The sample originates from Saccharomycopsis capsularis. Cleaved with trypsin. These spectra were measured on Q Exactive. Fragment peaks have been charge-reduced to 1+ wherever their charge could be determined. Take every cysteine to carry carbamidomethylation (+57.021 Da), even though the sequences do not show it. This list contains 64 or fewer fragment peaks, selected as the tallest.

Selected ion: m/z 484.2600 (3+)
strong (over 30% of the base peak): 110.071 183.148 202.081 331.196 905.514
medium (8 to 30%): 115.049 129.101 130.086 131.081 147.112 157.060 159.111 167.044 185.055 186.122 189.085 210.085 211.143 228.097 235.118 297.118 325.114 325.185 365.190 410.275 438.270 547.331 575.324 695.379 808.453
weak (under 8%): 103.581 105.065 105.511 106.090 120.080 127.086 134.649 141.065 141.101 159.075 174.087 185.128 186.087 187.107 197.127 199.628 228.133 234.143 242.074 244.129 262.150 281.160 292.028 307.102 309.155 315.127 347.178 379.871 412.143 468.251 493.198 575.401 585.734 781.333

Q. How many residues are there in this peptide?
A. 14 amino acid residues.

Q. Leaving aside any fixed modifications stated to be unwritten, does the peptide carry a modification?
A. None to report.

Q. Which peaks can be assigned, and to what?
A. imm. H 110.071, y1-H2O 129.101, y1-NH3 130.086, int. GT-CO 131.081, int. GT-H2O 141.065, y1 147.112, int. GT 159.075, int. SV-CO 159.111, a2 174.087, int. PI-CO 183.148, b2-NH3 185.055, int. SV 187.107, int. TS 189.085, int. VP 197.127, b2 202.081, int. PI 211.143, int. IN 228.133, y2 234.143, int. HP 235.118, b3-NH3 242.074, int. PIN 325.185, y3 331.196, int. NIH 365.190, int. PINI 438.270, y4 468.251, int. PINIH 575.324, y6 695.379, y8 905.514

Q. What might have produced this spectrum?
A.
- SNGTSVPINIHPSK | 99%

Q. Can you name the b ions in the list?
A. b2.

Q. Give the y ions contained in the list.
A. y1, y2, y3, y4, y6 and y8.

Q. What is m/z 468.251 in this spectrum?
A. m/z: 468.251 | Ion: y4 | Description: the last 4 residues (HPSK), charge 1+

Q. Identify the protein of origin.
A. L33 (DASC09_051100, A0AAV5QT57, Saccharomycopsis crataegensis), residues 90 to 103.